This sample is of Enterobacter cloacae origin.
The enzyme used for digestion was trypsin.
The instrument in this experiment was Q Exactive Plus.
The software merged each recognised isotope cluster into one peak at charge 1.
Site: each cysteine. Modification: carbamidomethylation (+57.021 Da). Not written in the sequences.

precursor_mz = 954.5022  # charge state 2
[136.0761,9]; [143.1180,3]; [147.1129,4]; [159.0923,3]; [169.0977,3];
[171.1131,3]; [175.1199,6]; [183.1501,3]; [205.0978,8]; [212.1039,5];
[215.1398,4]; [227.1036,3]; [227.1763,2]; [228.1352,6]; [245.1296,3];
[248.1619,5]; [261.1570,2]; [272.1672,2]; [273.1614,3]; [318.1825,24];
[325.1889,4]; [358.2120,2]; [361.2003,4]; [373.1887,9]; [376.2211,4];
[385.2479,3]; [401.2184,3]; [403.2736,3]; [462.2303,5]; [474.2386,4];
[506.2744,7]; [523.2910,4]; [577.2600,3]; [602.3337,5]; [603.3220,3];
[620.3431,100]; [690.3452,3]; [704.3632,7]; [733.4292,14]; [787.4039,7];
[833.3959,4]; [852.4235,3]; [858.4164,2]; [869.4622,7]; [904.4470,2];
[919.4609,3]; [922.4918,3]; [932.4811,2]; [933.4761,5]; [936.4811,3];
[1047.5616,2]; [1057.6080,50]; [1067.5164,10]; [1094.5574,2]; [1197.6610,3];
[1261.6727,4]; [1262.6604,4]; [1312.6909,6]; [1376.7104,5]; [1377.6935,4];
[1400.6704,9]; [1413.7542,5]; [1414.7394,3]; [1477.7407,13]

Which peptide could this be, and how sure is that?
{"FGLLTDGM[+15.9949]PNLLPFQTK": "99%"}

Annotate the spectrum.
147.1129,y1
248.1619,y2
376.2211,y3
523.2910,y4
620.3431,y5
733.4292,y6
1057.6080,y9
1261.6727,y11
1477.7407,y13
205.0978,b2
318.1825,b3
704.3632,b7
358.2120,y3-18
602.3337,y5-18
603.3220,y5-17
1197.6610,y11-64
1312.6909,y12-64
1413.7542,y13-64
787.4039,y14-17(2+)
833.3959,b8-18
143.1180,int GL-28
171.1131,int GL
212.1039,int PN
215.1398,int LT
227.1763,int LL
228.1352,int NL
245.1296,int PF
325.1889,int PNL
373.1887,int PFQ
385.2479,int GLLT
474.2386,int PFQT
1262.6604,y11 isotope
1414.7394,y13-64 isotope